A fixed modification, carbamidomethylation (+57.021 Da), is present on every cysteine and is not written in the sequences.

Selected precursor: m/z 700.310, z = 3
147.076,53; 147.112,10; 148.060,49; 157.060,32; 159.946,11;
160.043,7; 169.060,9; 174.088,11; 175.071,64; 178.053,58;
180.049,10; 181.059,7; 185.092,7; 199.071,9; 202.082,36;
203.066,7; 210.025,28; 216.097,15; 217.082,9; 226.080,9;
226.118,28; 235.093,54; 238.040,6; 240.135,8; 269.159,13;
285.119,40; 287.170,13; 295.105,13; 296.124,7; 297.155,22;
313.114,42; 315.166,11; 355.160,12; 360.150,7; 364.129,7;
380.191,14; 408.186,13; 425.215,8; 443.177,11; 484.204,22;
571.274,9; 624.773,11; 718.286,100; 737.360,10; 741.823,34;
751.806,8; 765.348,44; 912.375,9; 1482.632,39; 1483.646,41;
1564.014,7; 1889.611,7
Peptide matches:
* SSQGGSLPSEEKGHPQEESE [0.90]
Mods: none; Monoisotopic mass: 2097.9087 Da; Matched intensity: 64%; Bond coverage: 8 of 19; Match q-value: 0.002; Source protein: Secretogranin-1 (CHGB, P05060); Residues: 293-312; Taxon: Homo sapiens; Order not fixed by the main ion series: Q3-G4, G5-L7, P8-K12, G13-H14, P15-E17
Fragment ions:
m/z 148.060: y1
m/z 235.093: y2
m/z 364.129: y3
m/z 718.286: y6
m/z 912.375: y8
m/z 1482.632: y13
m/z 741.823: y13²⁺
m/z 175.071: b2
m/z 360.150: b4
m/z 217.082: y2-H2O
m/z 157.060: b2-H2O
m/z 285.119: b3-H2O
m/z 147.076: a2
m/z 185.092: PS internal
m/z 202.082: GGS internal
m/z 216.097: SQ internal
m/z 226.118: PQ internal
m/z 297.155: EKG-H2O internal
m/z 315.166: EKG internal
m/z 355.160: PQE internal
m/z 443.177: PSEE internal
m/z 484.204: PQEE internal
m/z 571.274: PSEEK internal
m/z 1483.646: y13 13C

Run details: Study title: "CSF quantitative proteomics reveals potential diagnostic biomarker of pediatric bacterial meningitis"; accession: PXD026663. The biological source of the sample is Homo sapiens. Label-free proteomics of cerebrospinal fluid from children with bacterial meningitis, viral meningitis and non-infected hospital controls. The aim is to find proteins that distinguish bacterial meningitis from the other groups as diagnostic biomarkers. Experimental condition: material: cerebrospinal fluid. Proteins were subjected to digestion with trypsin. Measured on Q Exactive. The software merged each recognised isotope cluster into one peak at charge 1.